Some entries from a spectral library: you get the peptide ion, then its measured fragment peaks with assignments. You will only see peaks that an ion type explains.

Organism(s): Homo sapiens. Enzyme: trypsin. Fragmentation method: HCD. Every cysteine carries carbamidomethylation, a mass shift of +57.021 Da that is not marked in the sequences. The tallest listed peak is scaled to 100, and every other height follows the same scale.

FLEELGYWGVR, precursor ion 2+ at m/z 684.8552
1221.64 (6) y10
1108.55 (83) y9
1090.54 (9) y9-H2O
979.51 (45) y8
961.50 (3) y8-H2O
850.46 (49) y7
737.38 (100) y6
720.35 (2) y6-NH3
680.36 (18) y5
546.26 (1) y9-NH3++
519.25 (12) b4
517.29 (23) y4
500.27 (5) y4-NH3
491.26 (4) a4
485.27 (2) internal LEEL
464.20 (2) internal GYWG
429.21 (1) internal EELG
407.17 (1) internal GYW
390.21 (15) b3
372.18 (14) internal LEE
362.21 (1) a3
354.17 (7) internal LEE-H2O
334.18 (1) internal LGY
331.21 (16) y3
314.18 (3) y3-NH3
274.19 (2) y2
261.16 (44) b2
259.09 (14) internal EE
244.11 (1) internal WG
243.14 (11) internal LE
241.08 (6) internal EE-H2O
233.17 (96) a2
231.10 (3) internal EE-CO
215.14 (5) internal LE-CO
175.12 (11) y1
159.09 (3) immonium W
158.09 (2) y1-NH3
136.08 (3) immonium Y
120.08 (61) immonium F
Conf.: 99%